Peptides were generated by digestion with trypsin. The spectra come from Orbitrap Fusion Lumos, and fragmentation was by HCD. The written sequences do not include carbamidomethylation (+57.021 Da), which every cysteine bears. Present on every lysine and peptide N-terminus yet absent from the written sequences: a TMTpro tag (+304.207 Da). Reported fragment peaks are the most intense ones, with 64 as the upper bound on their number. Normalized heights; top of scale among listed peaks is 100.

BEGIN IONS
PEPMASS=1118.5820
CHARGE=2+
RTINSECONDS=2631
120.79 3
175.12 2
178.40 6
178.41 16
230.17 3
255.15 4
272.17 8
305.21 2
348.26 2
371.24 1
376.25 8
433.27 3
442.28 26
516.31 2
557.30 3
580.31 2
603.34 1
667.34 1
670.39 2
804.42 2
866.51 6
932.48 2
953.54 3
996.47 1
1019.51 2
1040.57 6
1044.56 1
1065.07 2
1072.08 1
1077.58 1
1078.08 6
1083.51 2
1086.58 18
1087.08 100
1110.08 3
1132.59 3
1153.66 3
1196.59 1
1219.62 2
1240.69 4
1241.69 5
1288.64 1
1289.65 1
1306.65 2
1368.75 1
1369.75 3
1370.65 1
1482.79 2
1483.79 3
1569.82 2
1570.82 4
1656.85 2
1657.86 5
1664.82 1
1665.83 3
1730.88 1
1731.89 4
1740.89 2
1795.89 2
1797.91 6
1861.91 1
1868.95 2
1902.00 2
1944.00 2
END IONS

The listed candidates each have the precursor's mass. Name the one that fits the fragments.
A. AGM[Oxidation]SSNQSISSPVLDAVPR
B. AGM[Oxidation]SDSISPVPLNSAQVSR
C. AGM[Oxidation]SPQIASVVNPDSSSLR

A
Matched b and y ions: 23 for A, 7 for B and 8 for C.

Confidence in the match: near certain
Peak assignments:
175.12: y1
255.15: y2-NH3
272.17: y2
305.21: whole tag
348.26: a1
371.24: y3
376.25: b1
433.27: b2
442.28: y4
516.31: b3-CH4SO
557.30: y5
580.31: b3
603.34: b4-CH4SO
667.34: b4
670.39: y6
804.42: b6-CH4SO
866.51: y8
932.48: b7-CH4SO
953.54: y9
996.47: b7
1019.51: b8-CH4SO
1040.57: y10
1083.51: b8
1086.58: parent-CH4SO++
1110.08: parent-NH3++
1132.59: b9-CH4SO
1153.66: y11
1196.59: b9
1219.62: b10-CH4SO
1240.69: y12
1241.69: y12 isotope
1306.65: b11-CH4SO
1368.75: y13
1370.65: b11
1482.79: y14
1483.79: y14 isotope
1569.82: y15
1570.82: y15 isotope
1656.85: y16
1730.88: b15-CH4SO